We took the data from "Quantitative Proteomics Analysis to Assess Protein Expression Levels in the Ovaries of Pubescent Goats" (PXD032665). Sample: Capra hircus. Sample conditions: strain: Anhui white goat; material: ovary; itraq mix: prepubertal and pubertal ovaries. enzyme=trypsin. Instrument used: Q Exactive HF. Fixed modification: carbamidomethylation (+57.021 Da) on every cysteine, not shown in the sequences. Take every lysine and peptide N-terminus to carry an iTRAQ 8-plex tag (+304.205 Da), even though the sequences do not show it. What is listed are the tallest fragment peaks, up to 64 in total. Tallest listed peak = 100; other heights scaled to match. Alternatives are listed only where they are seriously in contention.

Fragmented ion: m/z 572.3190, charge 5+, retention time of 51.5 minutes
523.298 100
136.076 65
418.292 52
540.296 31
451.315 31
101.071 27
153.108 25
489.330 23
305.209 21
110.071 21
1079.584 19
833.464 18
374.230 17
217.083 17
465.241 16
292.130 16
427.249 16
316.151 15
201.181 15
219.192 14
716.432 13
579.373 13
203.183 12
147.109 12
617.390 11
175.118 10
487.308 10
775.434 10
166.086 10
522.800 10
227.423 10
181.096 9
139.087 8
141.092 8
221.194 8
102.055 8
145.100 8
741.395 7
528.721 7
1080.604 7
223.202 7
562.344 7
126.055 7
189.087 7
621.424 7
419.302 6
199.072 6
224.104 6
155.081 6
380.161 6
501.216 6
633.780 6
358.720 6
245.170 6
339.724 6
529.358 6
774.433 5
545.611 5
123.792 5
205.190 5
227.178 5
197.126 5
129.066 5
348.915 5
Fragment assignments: 451.315 is y1 | 579.373 is y2 | 716.432 is y3 | 358.720 is y3 2+ | 427.249 is y4 2+ | 1079.584 is y6 | 540.296 is y6 2+ | 418.292 is b1 | 489.330 is b2 | 617.390 is b3 | 833.464 is b5 | 562.344 is y2-NH3 | 316.151 is int. TDV | 501.216 is int. PEHH | 101.071 is imm Q | 102.055 is imm E | 110.071 is imm H | 136.076 is imm Y | 305.209 is whole tag
Best match: LAQSEYQLLTDVIPEHHQK
Probability: 99%
Competing matches: -
Mods: only the fixed ones
Error: -0.3 ppm
Cleavages seen: 9 of 18
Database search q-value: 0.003
Neutral mass: 2856.559 Da